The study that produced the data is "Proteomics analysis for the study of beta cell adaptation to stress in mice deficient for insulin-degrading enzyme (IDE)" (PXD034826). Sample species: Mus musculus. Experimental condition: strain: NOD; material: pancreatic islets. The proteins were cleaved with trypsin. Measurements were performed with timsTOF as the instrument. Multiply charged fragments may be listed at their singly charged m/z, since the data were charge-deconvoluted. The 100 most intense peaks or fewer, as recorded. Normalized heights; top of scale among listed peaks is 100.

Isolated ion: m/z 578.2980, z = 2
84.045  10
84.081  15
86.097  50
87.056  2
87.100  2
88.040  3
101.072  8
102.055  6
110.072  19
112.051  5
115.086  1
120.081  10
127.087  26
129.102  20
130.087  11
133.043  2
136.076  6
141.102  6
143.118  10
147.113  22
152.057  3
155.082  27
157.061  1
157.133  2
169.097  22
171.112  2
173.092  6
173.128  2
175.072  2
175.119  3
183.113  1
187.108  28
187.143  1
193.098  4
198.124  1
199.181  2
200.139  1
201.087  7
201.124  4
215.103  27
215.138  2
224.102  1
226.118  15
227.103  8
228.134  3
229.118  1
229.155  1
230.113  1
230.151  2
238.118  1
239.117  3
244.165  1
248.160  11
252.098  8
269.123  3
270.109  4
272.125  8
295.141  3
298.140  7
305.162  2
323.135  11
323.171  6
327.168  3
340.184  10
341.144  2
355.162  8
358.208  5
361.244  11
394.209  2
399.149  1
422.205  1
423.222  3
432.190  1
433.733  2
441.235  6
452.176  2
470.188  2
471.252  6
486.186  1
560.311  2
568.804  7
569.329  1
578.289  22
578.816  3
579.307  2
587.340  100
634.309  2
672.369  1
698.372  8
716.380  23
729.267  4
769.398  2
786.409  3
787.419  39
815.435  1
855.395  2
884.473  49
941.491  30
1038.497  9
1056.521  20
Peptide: VDGPAEPELTK, probability 0.99
Precursor error: -0.4 ppm
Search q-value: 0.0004
Source protein: Protein disulfide-isomerase A2 (Pdia2, D3Z6P0)
Location: 103-113
Organism: Mus musculus
Observed mass: 1154.581 Da
Labelled peaks: y1 = 147.11 | y2 = 248.16 | y3 = 361.24 | y5 = 587.34 | y6 = 716.38 | y7 = 787.42 | y8 = 884.47 | y9 = 941.49 | y9++ = 471.25 | y10 = 1056.52 | b2 = 215.10 | b3 = 272.13 | y1-H2O = 129.10 | y1-NH3 = 130.09 | y2-H2O = 230.15 | y5-H2O = 569.33 | y6-H2O = 698.37 | y8-H2O++ = 433.73 | b5-H2O = 422.21 | a2 = 187.11 | int(GP-CO) = 127.09 | int(PA-CO) = 141.10 | int(GP) = 155.08 | int(PA) = 169.10 | int(AE-CO) = 173.09 | int(LT-CO) = 187.14 | int(AE) = 201.09 | int(LT) = 215.14 | int(GPA) = 226.12 | int(EP) = 227.10 | int(DGP) = 270.11 | int(PAE) = 298.14 | int(PEL) = 340.18 | int(DGPA) = 341.14 | int(GPAE) = 355.16 | int(PELT) = 441.24 | imm. E-H2O = 84.05 | imm. K-NH3 = 84.08 | imm. L/I = 86.10 | imm. D = 88.04 | imm. E = 102.06 | imm. L/I M+1 = 87.10